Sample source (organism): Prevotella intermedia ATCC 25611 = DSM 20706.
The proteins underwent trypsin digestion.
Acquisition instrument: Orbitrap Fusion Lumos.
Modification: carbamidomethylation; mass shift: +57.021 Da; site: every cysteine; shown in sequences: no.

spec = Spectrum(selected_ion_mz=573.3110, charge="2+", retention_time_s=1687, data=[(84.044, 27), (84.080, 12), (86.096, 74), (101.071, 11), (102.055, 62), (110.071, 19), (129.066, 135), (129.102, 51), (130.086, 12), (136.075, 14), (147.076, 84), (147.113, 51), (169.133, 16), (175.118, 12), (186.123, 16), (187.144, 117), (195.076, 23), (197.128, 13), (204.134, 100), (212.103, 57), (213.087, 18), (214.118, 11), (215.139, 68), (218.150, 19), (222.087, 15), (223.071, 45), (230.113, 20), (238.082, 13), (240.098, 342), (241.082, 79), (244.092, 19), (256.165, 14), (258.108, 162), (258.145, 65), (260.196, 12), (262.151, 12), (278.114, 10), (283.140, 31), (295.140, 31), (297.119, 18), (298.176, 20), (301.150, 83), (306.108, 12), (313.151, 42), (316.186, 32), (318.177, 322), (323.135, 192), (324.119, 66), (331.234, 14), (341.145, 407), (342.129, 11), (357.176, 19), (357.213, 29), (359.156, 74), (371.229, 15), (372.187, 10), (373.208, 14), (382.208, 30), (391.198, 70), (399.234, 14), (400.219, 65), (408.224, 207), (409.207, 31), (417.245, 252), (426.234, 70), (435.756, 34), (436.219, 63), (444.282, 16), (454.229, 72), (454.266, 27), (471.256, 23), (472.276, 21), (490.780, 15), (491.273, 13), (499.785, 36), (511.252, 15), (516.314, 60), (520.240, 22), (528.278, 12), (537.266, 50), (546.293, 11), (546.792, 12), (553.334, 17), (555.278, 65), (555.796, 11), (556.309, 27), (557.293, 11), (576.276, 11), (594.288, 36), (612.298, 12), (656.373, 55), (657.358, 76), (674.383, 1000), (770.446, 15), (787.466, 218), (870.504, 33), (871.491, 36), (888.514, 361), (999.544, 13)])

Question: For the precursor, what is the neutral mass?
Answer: That works out to 1144.607 Da: (m/z − 1.00728) × 2.

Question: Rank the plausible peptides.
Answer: {"EQTITGVVNGK": "99%"}

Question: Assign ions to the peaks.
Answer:
- 84.044: immonium E-H2O
- 84.080: immonium K-NH3
- 86.096: immonium L/I
- 101.071: immonium Q
- 102.055: a1
- 129.102: y1-H2O
- 130.086: y1-NH3
- 147.113: y1
- 186.123: y2-H2O
- 187.144: internal TI-CO
- 197.128: internal TI-H2O
- 204.134: y2
- 214.118: internal VN
- 215.139: internal TI
- 230.113: a2
- 240.098: b2-H2O
- 241.082: b2-NH3
- 256.165: internal GVV
- 258.108: b2
- 258.145: internal TGV
- 298.176: internal TIT-H2O
- 301.150: y3-NH3
- 316.186: internal TIT
- 318.177: y3
- 341.145: b3-H2O
- 342.129: b3-NH3
- 357.213: internal TGVV
- 359.156: b3
- 371.229: internal ITGV
- 373.208: internal TITG
- 399.234: y4-H2O
- 400.219: y4-NH3
- 417.245: y4
- 435.756: y9-H2O^2+
- 454.229: b4-H2O
- 499.785: y10-H2O^2+
- 516.314: y5
- 555.278: b5-H2O
- 556.309: y6-NH3
- 612.298: b6-H2O
- 656.373: y7-H2O
- 657.358: y7-NH3
- 674.383: y7
- 770.446: y8-NH3
- 787.466: y8
- 870.504: y9-H2O
- 871.491: y9-NH3
- 888.514: y9
- 999.544: y10-NH3

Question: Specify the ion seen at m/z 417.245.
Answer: Ion: y4. m/z: 417.245. Corresponds to the last 4 residues (VNGK), charge 1+.

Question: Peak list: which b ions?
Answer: b2 and b3.